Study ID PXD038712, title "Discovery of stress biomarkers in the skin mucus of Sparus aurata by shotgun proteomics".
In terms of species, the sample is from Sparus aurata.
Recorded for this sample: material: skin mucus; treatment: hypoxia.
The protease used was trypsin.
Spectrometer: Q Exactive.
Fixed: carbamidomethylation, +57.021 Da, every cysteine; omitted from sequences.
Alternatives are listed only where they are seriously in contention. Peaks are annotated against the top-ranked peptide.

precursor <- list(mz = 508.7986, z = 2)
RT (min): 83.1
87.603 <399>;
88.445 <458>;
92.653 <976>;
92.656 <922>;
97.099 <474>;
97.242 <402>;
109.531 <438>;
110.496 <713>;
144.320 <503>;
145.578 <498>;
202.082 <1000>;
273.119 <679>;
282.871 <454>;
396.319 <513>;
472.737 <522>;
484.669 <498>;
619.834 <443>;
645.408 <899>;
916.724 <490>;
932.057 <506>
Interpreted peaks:
mz,ion
202.082,b2
273.119,b3
645.408,y5
Top hit: SNAVPLFLR
Est. probability: 0.90
Mods: none | Elemental formula: C47H77N13O12 | Monoisotopic mass: 1015.5815 Da | Precursor error: +1.2 ppm | Backbone bonds with an ion: 3 of 8 | Observed mass: 1015.583 Da | Order not fixed by the main ion series: S1-N2, P5-R9